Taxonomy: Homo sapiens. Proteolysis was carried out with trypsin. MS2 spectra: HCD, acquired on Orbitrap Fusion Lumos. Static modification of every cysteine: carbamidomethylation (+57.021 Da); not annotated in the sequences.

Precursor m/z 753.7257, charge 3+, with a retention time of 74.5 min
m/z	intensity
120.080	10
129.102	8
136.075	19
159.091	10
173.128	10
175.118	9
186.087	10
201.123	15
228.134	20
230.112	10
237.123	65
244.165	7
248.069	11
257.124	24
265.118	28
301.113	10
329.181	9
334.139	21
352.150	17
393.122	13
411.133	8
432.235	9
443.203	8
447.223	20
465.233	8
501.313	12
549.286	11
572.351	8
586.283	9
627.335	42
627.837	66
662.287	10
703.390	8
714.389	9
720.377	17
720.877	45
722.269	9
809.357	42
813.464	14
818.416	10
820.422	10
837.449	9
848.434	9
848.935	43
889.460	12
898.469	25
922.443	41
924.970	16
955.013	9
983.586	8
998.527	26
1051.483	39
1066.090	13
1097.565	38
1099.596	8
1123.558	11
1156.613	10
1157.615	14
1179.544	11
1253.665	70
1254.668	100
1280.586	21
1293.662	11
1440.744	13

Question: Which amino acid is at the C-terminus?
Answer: K (lysine).

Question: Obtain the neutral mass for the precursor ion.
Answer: 2258.155 Da; that is (m/z − 1.00728) times 3.

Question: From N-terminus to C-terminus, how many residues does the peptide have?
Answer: Length: 21 residues.

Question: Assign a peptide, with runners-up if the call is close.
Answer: TYSLVGQAWPGPLADMAPTRK 0.99

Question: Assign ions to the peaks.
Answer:
y1-H2O	129.102
imm(Y)	136.075
imm(W)	159.091
a2	237.123
internal GQA	257.124
b2	265.118
b3-H2O	334.139
b3	352.150
internal GQAW	443.203
b4-H2O	447.223
b4	465.233
y4	501.313
y5	572.351
y12(2+)	627.335
y6	703.390
y13(2+)	720.377
y7	818.416
b8	820.422
y16(2+)	848.434
y8	889.460
y10	1099.596
y11	1156.613
y11 M+1	1157.615
y12	1253.665
y12 M+1	1254.668

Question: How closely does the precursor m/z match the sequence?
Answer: We calculate m/z 753.7245, so the error is +1.5 ppm.

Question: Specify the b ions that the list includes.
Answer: b2, b3, b4 and b8.